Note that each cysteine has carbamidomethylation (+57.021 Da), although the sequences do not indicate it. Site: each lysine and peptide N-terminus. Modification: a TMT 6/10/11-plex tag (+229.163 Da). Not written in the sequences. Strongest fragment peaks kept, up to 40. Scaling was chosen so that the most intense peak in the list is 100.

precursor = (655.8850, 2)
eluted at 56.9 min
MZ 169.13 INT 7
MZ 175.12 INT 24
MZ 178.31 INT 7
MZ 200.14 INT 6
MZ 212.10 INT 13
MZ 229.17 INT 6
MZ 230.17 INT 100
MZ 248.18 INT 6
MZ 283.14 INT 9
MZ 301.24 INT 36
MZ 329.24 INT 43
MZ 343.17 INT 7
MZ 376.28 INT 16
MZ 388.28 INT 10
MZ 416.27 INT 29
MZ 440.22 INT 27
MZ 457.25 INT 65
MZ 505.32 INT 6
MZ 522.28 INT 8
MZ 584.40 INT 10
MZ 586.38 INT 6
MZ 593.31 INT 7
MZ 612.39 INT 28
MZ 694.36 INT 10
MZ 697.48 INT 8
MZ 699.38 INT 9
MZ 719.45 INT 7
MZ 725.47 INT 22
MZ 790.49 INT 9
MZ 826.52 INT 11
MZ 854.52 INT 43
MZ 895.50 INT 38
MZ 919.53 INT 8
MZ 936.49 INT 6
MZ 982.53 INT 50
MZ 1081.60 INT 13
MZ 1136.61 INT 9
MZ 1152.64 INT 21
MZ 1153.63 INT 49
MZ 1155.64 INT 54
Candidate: VSPVLEPNAR 0.99
Mods: only the fixed ones
Theoretical neutral mass: 1309.7557 Da
Mass error: -0.2 ppm
Protein: Sucrase-isomaltase, intestinal (Mgam, A0A571BF69)
Protein's organism: Mus musculus
Specificity: one end was not made by the enzyme
Residues the ladder does not order: P3-V4, P7-A9
Labelled peaks: 175.12 y1, 212.10 int PN, 230.17 tag ion, 283.14 int PNA, 301.24 a1, 329.24 b1, 343.17 y3-17, 388.28 a2, 416.27 b2, 440.22 y4-17, 457.25 y4, 584.40 a4, 612.39 b4, 697.48 a5, 699.38 y6, 725.47 b5, 826.52 a6, 854.52 b6, 895.50 y8, 982.53 y9

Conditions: This one is from Mus musculus. Enzyme: trypsin. Acquisition: HCD on Orbitrap Fusion Lumos.